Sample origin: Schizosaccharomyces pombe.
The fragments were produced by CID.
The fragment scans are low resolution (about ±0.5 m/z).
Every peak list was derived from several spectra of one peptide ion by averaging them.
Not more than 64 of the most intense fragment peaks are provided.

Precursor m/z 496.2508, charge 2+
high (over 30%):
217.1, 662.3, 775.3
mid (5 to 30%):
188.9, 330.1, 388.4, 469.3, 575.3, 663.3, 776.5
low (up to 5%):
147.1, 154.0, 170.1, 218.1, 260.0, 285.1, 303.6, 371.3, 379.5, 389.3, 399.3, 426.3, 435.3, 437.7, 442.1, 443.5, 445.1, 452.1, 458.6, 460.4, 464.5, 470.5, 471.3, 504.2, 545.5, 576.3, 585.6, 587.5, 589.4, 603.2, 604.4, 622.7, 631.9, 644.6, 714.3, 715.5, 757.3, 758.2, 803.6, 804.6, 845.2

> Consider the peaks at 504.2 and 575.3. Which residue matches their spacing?
Observed difference: 71.1. Matching residue: alanine (A). Residue mass: 71.0.

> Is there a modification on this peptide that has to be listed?
No, none to report.

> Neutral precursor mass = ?
First m/z − 1.00728, then × 2: 990.487 Da.

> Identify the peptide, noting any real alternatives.
  SEISADELK | 99%

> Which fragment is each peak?
- 188.9: a2
- 217.1: b2
- 260.0: y2
- 330.1: b3
- 371.3: y3-H2O
- 388.4: y7++
- 504.2: y4
- 575.3: y5
- 576.3: y5 M+1
- 603.2: b6
- 662.3: y6
- 663.3: y6 M+1
- 714.3: b7-H2O
- 757.3: y7-H2O
- 758.2: y7-H2O M+1
- 775.3: y7
- 845.2: b8

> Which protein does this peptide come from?
Threonine synthase (thrc, Q42598), residues 70 to 78.